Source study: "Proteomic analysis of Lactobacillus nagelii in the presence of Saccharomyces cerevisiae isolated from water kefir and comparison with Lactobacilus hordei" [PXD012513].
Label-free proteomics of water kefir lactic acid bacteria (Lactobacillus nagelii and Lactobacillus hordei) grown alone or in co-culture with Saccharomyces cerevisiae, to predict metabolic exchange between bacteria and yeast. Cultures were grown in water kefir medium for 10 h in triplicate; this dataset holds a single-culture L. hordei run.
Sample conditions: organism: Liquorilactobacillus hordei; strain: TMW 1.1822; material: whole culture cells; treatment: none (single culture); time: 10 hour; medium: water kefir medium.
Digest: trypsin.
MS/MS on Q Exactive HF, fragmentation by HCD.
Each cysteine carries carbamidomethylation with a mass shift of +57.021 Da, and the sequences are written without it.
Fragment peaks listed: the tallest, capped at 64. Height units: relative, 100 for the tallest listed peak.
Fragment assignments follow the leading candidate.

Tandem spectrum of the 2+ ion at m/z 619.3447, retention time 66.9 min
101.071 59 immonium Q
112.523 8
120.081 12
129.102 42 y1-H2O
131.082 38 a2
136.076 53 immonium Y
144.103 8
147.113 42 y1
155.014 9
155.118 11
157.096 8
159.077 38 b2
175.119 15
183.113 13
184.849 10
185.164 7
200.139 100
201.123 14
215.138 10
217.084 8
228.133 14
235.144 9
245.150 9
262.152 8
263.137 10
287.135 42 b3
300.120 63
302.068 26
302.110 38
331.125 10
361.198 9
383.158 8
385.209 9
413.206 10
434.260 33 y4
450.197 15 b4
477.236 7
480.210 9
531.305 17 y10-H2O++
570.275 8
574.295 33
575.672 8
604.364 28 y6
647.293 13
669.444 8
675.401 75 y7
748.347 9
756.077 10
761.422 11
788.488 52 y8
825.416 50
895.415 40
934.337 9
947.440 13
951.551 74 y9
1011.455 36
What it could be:
1) SAQYIAAVSSIK - 99%
Precursor mass error: +2.8 ppm
Matched intensity: 46%
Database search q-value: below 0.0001
Protein match: Type VII secretion protein EssB (BSQ49_01735, A0A3Q8CY01)
Location: 278-289
Species: Liquorilactobacillus hordei
Order taken from the database: S1-A2, A7-V8, S9-I11